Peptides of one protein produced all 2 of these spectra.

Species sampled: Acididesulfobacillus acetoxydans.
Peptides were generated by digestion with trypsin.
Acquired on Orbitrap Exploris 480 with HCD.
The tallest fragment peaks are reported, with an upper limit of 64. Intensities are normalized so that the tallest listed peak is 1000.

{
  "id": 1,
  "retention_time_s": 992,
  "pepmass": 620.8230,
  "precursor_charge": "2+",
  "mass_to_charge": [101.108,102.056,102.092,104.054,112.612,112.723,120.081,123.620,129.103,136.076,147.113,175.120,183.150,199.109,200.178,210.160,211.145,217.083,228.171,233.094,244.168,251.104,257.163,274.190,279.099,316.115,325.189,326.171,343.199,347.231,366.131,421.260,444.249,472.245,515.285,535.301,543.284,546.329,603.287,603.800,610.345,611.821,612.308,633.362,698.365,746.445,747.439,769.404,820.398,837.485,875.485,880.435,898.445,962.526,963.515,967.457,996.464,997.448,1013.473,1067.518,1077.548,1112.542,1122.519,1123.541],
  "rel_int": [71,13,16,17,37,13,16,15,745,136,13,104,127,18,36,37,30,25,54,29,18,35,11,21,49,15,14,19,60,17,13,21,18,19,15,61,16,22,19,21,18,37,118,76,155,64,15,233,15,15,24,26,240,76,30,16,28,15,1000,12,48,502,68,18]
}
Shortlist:
- KVDEAYNFVR, very strong
Assignments: y1 175.12, y2 274.19, y3 421.26, y4 535.30, y5 698.37, y6 769.40, y7 898.45, y8 1013.47, y9 1112.54, b2 228.17, b3 343.20, b4 472.25, b5 543.28, b8 967.46, y2-NH3 257.16, y7-H2O 880.44, b2-H2O 210.16, b2-NH3 211.15, b3-H2O 325.19, b3-NH3 326.17, a1 101.11, a2 200.18, a4 444.25, a5 515.29, prec-H2O(2+) 611.82, prec-NH3(2+) 612.31, internal DEA 316.12, imm E 102.06, imm F 120.08, imm Y 136.08

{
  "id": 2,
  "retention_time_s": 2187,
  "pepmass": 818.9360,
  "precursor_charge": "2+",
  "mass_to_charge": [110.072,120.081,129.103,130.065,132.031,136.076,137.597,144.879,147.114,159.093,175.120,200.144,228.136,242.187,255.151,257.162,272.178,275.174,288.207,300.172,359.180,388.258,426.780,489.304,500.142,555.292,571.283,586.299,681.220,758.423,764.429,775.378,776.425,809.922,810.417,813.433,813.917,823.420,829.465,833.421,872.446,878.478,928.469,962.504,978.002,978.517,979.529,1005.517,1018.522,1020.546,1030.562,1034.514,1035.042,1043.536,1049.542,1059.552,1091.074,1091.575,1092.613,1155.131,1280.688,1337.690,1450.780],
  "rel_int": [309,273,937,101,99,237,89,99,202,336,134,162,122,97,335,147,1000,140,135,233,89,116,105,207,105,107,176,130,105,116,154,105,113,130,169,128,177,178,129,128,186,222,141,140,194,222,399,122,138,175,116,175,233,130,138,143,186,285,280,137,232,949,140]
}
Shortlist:
- WLGGMLTNFQTIQK, very strong
Assignments: y1 147.11, y2 275.17, y3 388.26, y4 489.30, y6 764.43, y7 878.48, y8 979.53, y9 1092.61, y11 1280.69, y12 1337.69, y13 1450.78, b2 300.17, y1-H2O 129.10, y2-H2O 257.16, y8-NH3 962.50, a2 272.18, prec-H2O(2+) 809.92, prec-NH3(2+) 810.42, internal LGG 228.14, internal LGGM 359.18, imm F 120.08, imm W 159.09

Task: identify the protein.
Small ribosomal subunit protein uS2 (rpsB, A0A8S0Y3Y4).

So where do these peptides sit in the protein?
KVDEAYNFVR (49-58), WLGGMLTNFQTIQK (96-109).

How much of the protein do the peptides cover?
10% coverage, from 24 of 244 residues.